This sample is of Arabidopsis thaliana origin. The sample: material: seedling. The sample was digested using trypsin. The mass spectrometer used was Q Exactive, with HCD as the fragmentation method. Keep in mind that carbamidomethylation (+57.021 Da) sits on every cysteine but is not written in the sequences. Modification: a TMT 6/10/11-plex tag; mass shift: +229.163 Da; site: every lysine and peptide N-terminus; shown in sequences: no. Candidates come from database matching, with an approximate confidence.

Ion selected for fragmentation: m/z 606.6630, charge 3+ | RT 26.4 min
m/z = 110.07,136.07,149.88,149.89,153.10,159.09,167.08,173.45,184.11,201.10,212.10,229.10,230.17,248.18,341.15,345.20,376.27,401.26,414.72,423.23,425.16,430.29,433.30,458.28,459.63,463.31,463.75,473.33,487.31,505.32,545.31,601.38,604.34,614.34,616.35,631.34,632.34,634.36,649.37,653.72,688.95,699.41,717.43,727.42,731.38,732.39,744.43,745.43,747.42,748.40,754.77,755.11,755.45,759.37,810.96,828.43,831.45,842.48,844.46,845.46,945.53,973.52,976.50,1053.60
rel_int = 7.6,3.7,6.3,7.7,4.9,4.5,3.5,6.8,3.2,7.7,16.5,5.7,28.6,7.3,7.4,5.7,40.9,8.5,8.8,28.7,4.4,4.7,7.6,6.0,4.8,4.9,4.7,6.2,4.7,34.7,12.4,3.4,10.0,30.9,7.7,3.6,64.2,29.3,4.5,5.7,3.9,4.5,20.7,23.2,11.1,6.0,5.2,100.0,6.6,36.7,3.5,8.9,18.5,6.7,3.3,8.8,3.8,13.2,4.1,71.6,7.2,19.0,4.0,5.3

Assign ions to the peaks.
376.27 is y1+, 505.32 is y2+, 634.36 is y3+, 748.40 is y4+, 845.46 is y5+, 423.23 is y5++, 976.50 is y6+, 345.20 is b1+, 458.28 is b2+, 545.31 is b3+, 632.34 is b4+, 745.43 is b5+, 842.48 is b6+, 973.52 is b7+, 487.31 is y2-H2O+, 616.35 is y3-H2O+, 731.38 is y4-NH3+, 828.43 is y5-NH3+, 414.72 is y5-NH3++, 614.34 is b4-H2O+, 727.42 is b5-H2O+, 430.29 is a2+, 717.43 is a5+, 945.53 is a7+, 184.11 is internal-PN-CO, 201.10 is internal-PM-CO, 212.10 is internal-PN, 229.10 is internal-PM, 341.15 is internal-PNE, 230.17 is whole tag

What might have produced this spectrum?
DLSSLPMPNEEK
P(correct): 0.99

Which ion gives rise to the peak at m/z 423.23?
The ion observed at m/z 423.23 is y5++. It represents the last 5 residues (PNEEK), charge 2+.

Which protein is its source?
SOUL heme-binding family protein (HBP5, F4K452), residues 290 to 301 (other genes whose proteins hold it: 2).

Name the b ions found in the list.
b1, b2, b3, b4, b5, b6 and b7.